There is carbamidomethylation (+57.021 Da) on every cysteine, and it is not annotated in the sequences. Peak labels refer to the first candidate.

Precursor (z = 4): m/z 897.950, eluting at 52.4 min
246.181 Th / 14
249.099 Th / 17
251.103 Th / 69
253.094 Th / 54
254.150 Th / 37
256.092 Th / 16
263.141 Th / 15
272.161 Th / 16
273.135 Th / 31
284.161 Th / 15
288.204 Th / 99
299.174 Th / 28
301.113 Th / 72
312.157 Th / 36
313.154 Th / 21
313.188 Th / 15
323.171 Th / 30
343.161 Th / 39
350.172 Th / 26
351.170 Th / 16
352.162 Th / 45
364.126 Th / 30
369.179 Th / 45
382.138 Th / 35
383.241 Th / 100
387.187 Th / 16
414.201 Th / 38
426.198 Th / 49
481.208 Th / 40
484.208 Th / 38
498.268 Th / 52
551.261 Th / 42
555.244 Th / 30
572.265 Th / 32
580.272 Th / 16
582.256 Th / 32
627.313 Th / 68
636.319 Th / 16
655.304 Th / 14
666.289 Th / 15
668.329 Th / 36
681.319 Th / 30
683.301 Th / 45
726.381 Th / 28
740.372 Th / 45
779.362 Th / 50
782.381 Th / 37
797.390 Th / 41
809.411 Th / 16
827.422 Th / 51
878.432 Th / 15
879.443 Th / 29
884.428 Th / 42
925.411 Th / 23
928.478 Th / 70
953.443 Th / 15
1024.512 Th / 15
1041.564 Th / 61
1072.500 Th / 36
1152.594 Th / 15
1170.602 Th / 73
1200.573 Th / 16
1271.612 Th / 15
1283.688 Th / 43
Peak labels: 246.181 is y2, 383.241 is y3, 498.268 is y4, 627.313 is y5, 726.381 is y6, 827.422 is y7, 928.478 is y8, 1041.564 is y9, 1170.602 is y10, 1283.688 is y11, 740.372 is b6, 797.390 is b7, 884.428 is b8, 1072.500 is b10, 1200.573 is b11, 1271.612 is b12, 809.411 is y7-H2O, 1152.594 is y10-H2O, 323.171 is b3-H2O, 953.443 is b9-H2O, 313.188 is a3, 254.150 is internal ALS-H2O, 272.161 is internal ALS, 312.157 is internal PDV, 350.172 is internal SYV, 352.162 is internal DHV, 364.126 is internal EDH-H2O, 382.138 is internal EDH, 387.187 is internal SALD, 426.198 is internal PDVN, 481.208 is internal VEDH
Candidates, best first:
1) KPDVNWGSSTQALSYVSALDN[+0.9840]ALELTTVEDHVK 75%
2) KPDVNWGSSTQALSYVSALDNALELTTVEDHVK at M+1 20%

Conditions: The analysed material came from Homo sapiens. Enzyme used for proteolysis: trypsin. Fragmentation mode: HCD.